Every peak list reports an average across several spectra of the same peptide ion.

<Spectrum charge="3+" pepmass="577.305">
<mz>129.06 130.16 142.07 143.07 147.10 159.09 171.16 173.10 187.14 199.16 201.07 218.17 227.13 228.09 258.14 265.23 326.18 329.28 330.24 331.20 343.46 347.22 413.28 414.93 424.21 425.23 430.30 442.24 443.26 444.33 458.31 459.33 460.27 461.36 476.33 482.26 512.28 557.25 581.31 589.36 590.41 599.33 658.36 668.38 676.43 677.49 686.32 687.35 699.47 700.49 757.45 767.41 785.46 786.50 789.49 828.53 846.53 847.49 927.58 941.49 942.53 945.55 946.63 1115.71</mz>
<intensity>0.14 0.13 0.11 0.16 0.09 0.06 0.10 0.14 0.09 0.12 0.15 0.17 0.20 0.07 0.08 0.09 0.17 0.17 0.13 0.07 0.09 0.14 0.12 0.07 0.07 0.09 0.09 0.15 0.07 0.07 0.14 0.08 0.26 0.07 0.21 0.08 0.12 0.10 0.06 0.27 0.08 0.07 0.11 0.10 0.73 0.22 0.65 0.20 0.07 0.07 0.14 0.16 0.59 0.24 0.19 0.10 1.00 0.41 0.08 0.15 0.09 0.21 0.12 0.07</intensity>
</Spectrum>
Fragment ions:
  147.10 y(1)
  218.17 y(2)
  347.22 y(3)
  476.33 y(4)
  589.36 y(5)
  676.43 y(6)
  789.49 y(7)
  846.53 y(8)
  945.55 y(9)
  171.16 b(1)
  258.14 b(2)
  460.27 b(3)
  557.25 b(4)
  686.32 b(5)
  785.46 b(6)
  941.49 b(8)
  458.31 y(4)-H2O
  828.53 y(8)-H2O
  414.93 y(8)-H2O++
  927.58 y(9)-H2O
  442.24 b(3)-H2O
  668.38 b(5)-H2O
  767.41 b(6)-H2O
  143.07 a(1)
  658.36 y(6)-H2O or a(5)
  461.36 b(3) isotope
  590.41 y(5) isotope
  677.49 y(6) isotope
  687.35 b(5) isotope
  786.50 b(6) isotope
  847.49 y(8) isotope
  942.53 b(8) isotope
  946.63 y(9) isotope
Putative IDs:
#1 (ac)-KSW(ox)PEVVGLSLEEAK	0.75
#2 K(ac)SW(ox)PEVVGLSLEEAK	0.20

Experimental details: Sampled organism(s): Zea mays. Fragmentation used: HCD. Fragment m/z values are accurate only to about 0.5.